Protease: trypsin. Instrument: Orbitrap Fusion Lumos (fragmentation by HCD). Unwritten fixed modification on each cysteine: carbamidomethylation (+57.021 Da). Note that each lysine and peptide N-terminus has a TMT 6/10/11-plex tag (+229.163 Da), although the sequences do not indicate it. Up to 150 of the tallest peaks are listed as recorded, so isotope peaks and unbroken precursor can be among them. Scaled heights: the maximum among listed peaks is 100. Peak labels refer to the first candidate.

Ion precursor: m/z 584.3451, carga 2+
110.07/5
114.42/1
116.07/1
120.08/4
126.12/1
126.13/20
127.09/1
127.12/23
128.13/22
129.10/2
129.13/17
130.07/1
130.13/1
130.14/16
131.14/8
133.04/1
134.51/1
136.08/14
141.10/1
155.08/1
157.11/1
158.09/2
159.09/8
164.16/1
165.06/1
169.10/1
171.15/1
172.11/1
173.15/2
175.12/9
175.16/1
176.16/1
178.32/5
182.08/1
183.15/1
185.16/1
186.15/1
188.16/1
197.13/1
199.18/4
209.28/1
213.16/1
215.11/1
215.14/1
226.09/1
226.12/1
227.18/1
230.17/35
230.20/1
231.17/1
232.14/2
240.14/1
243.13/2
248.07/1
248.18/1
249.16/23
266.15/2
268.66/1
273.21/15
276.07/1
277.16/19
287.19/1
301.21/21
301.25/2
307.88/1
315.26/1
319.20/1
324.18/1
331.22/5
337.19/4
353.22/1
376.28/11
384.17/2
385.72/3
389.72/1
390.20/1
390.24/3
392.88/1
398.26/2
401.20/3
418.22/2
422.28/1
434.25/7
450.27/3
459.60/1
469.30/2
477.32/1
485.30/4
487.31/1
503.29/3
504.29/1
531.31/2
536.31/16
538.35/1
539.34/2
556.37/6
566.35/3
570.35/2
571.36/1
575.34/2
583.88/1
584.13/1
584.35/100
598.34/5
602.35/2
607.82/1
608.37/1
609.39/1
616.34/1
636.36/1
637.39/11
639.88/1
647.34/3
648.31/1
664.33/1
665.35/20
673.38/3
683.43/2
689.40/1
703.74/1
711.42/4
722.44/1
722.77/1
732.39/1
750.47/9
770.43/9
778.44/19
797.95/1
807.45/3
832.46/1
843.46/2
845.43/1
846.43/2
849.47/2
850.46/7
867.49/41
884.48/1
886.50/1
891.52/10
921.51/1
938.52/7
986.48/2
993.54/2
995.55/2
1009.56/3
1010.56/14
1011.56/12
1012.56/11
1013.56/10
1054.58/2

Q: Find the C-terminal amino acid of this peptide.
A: Arginine (R).

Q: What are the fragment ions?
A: {"126.12": "tag reporter", "126.13": "tag reporter", "127.12": "tag reporter", "128.13": "tag reporter", "129.13": "tag reporter", "130.13": "tag reporter", "130.14": "tag reporter", "131.14": "tag reporter", "157.11": "y1-H2O", "158.09": "y1-NH3", "159.09": "immonium W", "175.12": "y1", "215.11": "y2-NH3", "230.17": "cleaved tag", "231.17": "cleaved tag iso1", "232.14": "y2", "240.14": "int(PAA)", "266.15": "int(PPA)", "273.21": "a1", "301.21": "b1", "337.19": "y6++", "353.22": "int(PAAL)", "385.72": "y7++", "398.26": "b2", "401.20": "y3-NH3", "418.22": "y3", "434.25": "y8++", "450.27": "int(PPAAL)", "531.31": "y4", "538.35": "a4", "566.35": "b4", "575.34": "prec-H2O++", "584.35": "prec++", "602.35": "y5", "609.39": "a5", "637.39": "b5", "673.38": "y6", "750.47": "b6", "770.43": "y7", "850.46": "y8-NH3", "867.49": "y8"}

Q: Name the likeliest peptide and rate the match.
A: APPAALWGR - 99%